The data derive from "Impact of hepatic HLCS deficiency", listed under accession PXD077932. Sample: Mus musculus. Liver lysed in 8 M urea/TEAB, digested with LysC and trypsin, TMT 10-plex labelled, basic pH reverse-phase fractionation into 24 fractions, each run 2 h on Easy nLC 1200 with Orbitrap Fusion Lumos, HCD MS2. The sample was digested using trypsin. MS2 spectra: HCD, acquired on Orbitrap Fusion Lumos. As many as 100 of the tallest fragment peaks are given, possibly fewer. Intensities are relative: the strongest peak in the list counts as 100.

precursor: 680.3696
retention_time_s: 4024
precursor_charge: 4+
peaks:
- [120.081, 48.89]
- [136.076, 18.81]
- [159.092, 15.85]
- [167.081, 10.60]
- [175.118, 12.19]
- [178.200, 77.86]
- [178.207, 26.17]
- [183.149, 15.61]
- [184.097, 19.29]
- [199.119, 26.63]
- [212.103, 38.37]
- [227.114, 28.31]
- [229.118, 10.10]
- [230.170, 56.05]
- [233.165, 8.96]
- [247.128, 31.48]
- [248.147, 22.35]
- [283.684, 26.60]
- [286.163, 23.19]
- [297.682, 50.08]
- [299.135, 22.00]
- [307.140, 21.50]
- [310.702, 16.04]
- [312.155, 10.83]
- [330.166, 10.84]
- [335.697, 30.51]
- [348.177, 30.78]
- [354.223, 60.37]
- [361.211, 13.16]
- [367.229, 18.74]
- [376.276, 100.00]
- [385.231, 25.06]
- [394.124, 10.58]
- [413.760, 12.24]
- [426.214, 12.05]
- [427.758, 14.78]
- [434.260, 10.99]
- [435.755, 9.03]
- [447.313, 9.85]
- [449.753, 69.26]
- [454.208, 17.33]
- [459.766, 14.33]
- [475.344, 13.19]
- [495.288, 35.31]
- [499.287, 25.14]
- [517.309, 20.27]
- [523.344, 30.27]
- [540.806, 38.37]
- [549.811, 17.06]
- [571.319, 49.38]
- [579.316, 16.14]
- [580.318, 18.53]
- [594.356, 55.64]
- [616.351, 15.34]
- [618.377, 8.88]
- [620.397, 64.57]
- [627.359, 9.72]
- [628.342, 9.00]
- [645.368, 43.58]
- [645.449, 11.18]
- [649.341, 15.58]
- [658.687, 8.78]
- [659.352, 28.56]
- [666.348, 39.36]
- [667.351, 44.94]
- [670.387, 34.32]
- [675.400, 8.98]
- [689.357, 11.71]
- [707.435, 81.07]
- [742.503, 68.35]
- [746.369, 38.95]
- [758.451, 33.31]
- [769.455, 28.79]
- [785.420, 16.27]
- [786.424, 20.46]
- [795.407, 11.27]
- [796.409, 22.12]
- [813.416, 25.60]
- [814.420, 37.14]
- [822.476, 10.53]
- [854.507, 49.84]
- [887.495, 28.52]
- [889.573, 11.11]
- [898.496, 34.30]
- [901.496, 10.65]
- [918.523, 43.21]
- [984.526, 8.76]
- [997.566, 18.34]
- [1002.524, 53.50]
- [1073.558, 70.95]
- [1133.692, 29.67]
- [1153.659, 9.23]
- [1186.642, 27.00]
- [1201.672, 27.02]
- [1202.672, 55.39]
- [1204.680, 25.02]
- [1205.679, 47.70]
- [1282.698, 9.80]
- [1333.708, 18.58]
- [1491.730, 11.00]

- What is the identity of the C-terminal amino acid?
  That is lysine (K).

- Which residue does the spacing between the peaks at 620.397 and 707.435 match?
  The gap equals 87.038 and corresponds to serine (S), which has a residue mass of 87.032.

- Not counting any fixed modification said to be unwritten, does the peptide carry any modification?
  Yes. What should be reported: a TMT 6/10/11-plex tag on the N-terminus and a TMT 6/10/11-plex tag on K20.

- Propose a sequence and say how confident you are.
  {"[TMT6plex]-GFHVVEVTYDDVPIPNSPFK[TMT6plex]": "very high"}

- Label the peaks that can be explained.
  120.081 imm. F; 136.076 imm. Y; 230.170 cleaved tag; 286.163 b3²⁺; 299.135 internal PNS; 310.702 y3²⁺; 312.155 internal DVP; 330.166 internal EVT; 335.697 b4²⁺; 376.276 y1; 385.231 b5²⁺; 394.124 internal YDD; 434.260 b2; 449.753 b6²⁺; 459.766 y6²⁺; 499.287 b7²⁺; 523.344 y2; 540.806 b8-H2O²⁺; 549.811 b8²⁺; 571.319 b3; 620.397 y3; 670.387 b4; 707.435 y4; 746.369 b11²⁺; 769.455 b5; 898.496 b6; 901.496 y6-NH3; 918.523 y6; 997.566 b7; 1491.730 b11